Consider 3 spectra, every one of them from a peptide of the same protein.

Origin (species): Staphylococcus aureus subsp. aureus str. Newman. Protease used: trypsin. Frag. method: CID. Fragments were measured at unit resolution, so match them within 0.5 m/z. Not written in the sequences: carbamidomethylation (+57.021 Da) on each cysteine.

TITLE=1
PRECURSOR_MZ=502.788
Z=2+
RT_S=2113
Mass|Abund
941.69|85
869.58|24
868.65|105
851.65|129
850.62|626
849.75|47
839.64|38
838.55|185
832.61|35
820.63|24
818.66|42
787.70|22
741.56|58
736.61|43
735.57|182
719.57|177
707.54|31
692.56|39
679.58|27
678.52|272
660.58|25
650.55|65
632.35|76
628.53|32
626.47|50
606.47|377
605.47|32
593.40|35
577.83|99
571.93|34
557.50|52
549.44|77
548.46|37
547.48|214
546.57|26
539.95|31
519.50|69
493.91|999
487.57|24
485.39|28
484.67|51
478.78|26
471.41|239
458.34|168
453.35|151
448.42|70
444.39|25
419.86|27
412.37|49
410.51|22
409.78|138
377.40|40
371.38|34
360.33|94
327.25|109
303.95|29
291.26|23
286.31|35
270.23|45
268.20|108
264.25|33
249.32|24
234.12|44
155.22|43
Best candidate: R[Label:13C(6)15N(4)]PLAVMGDK[Label:13C(6)15N(2)]
Estimated probability: 0.99
Assignments:
m/z 155.22: y1+
m/z 264.25: b2+
m/z 270.23: y2+
m/z 327.25: y3+
m/z 360.33: b3-NH3+
m/z 377.40: b3+
m/z 419.86: y8++
m/z 448.42: b4+
m/z 458.34: y4+
m/z 493.91: p-H2O++
m/z 519.50: a5+
m/z 547.48: b5+
m/z 548.46: b5+ 13C
m/z 628.53: y6+
m/z 650.55: a6+
m/z 660.58: b6-H2O+
m/z 678.52: b6+
m/z 679.58: b6+ 13C
m/z 707.54: a7+
m/z 735.57: b7+
m/z 736.61: b7+ 13C
m/z 741.56: y7+
m/z 820.63: y8-H2O+
m/z 832.61: b8-H2O+
m/z 838.55: y8+
m/z 839.64: y8+ 13C
m/z 850.62: b8+
m/z 851.65: b8+ 13C

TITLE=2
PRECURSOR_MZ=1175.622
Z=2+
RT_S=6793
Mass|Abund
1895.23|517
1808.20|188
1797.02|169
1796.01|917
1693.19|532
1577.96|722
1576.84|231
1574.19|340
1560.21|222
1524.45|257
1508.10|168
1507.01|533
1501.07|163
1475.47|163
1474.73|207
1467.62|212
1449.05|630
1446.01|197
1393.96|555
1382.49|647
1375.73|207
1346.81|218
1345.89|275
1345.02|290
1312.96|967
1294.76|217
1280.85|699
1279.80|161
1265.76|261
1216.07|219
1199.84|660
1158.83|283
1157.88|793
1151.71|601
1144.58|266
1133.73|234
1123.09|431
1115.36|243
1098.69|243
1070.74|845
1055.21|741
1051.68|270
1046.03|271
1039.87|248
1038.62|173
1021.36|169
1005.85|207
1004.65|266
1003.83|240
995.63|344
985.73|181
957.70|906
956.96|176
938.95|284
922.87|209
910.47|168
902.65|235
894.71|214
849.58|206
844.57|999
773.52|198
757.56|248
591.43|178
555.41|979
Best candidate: LQTLSDDEK[Label:13C(6)15N(2)]LELLSSDGMLVK[Label:13C(6)15N(2)]
Estimated probability: 0.99
Assignments:
m/z 555.41: y5+
m/z 757.56: y7+
m/z 773.52: b7+
m/z 844.57: y8+
m/z 902.65: b8+
m/z 957.70: y9+
m/z 1004.65: y18++
m/z 1038.62: b9+
m/z 1055.21: y19++
m/z 1070.74: y10+
m/z 1133.73: b10-H2O+
m/z 1151.71: b10+
m/z 1199.84: y11+
m/z 1280.85: b11+
m/z 1312.96: y12+
m/z 1393.96: b12+
m/z 1449.05: y13+
m/z 1507.01: b13+
m/z 1508.10: b13+ 13C
m/z 1577.96: y14+
m/z 1693.19: y15+
m/z 1796.01: b16+
m/z 1797.02: b16+ 13C
m/z 1808.20: y16+
m/z 1895.23: y17+

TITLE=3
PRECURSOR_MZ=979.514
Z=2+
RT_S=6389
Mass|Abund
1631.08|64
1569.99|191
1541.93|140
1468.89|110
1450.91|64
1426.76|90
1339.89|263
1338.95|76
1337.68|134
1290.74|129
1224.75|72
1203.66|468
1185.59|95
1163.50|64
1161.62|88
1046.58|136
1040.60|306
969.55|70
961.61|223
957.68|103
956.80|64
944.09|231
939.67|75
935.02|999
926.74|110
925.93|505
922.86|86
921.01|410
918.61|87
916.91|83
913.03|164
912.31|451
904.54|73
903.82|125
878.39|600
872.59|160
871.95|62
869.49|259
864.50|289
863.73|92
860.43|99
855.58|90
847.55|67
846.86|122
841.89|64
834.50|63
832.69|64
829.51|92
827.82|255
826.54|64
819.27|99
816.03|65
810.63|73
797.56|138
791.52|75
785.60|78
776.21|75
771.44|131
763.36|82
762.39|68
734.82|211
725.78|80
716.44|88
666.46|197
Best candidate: ITLGFK[Label:13C(6)15N(2)]EDQYK[Label:13C(6)15N(2)]ETWLA
Estimated probability: 0.99
Assignments:
m/z 785.60: b13++
m/z 797.56: b7+
m/z 816.03: y13++
m/z 872.59: y14++
m/z 878.39: b14++
m/z 918.61: y7+
m/z 935.02: b15++
m/z 1040.60: b9+
m/z 1046.58: y8+
m/z 1161.62: y9+
m/z 1185.59: b10-H2O+
m/z 1203.66: b10+
m/z 1290.74: y10+
m/z 1339.89: b11+
m/z 1426.76: y11+
m/z 1450.91: b12-H2O+
m/z 1468.89: b12+
m/z 1569.99: b13+

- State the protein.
  Uncharacterized protein (NWMN_0775, A0A0H3KF92).

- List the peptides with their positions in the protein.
  LQTLSDDEKLELLSSDGMLVK (73-93), RPLAVMGDK (94-102), ITLGFKEDQYKETWLA (103-118).

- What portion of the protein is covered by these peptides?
  Covered residues: 46/118 (39%).